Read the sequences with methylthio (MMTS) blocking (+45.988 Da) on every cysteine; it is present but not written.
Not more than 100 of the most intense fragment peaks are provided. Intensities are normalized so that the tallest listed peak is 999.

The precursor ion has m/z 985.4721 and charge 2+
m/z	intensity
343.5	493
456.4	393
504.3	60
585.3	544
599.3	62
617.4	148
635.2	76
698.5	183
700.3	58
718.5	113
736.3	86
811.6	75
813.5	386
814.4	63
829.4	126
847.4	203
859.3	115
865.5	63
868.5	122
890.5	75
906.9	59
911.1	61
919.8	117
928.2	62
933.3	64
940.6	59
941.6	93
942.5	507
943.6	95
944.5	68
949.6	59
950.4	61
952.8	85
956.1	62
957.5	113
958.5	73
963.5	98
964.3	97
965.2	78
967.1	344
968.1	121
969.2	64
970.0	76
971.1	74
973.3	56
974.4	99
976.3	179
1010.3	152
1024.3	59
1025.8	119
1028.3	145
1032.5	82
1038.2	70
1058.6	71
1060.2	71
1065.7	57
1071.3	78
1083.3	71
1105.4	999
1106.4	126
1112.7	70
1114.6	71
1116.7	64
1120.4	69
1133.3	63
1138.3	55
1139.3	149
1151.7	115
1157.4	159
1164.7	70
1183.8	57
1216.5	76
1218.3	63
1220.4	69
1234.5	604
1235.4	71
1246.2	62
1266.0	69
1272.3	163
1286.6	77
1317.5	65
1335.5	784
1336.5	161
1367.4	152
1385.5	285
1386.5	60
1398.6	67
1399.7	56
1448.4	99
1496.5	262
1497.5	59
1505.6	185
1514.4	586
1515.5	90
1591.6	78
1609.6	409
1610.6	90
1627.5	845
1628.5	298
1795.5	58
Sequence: SFTEGLTEYEDIELPAR (near certain)
PTMs: none; Precursor error: -1.0 ppm; Matched intensity: 66%; Bonds covered: 13 of 16; Protein match: Large ribosomal subunit protein uL16m (BEMITA_LOCUS13524, A0A9P0F786); Protein positions: 39-55; Neutral mass: 1968.930 Da; Residues whose order the peaks leave open: S1-F2, T3-E4, P15-A16
Interpreted peaks: 1105.4 = y9, 1627.5 = b14, 1335.5 = y11, 1234.5 = y10, 1514.4 = b13, 585.3 = y5, 942.5 = y8, 1609.6 = b14-H2O, 456.4 = y4, 813.5 = y7, 1628.5 = b14 13C, 1385.5 = b12, 1496.5 = b13-H2O, 847.4 = b8-H2O, 1505.6 = y13, 698.5 = y6, 976.3 = p-H2O^2, 1272.3 = b11, 1336.5 = y11 13C, 1157.4 = b10, 1367.4 = b12-H2O, 1010.3 = b9-H2O, 1139.3 = b10-H2O, 1028.3 = b9, 1106.4 = y9 13C, 868.5 = y15^2, 859.3 = y15-H2O^2, 1448.4 = y12, 943.6 = y8 13C, 1515.5 = b13 13C, 1610.6 = b14-H2O 13C, 736.3 = b7, 635.2 = b6, 1216.5 = y10-H2O, 1235.4 = y10 13C, 1317.5 = y11-H2O, 865.5 = b8, 814.4 = y7 13C, 504.3 = b5-H2O, 1386.5 = b12 13C, 1497.5 = b13-H2O 13C, 1795.5 = b16

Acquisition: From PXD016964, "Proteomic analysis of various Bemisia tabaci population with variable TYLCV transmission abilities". Sample organism: Bemisia tabaci. Experimental condition: material: whole adult insects; medium: cotton seedlings. For digestion, trypsin was used. Run on LTQ Orbitrap Velos. Low-resolution MS/MS; allow 0.5 m/z on fragment masses.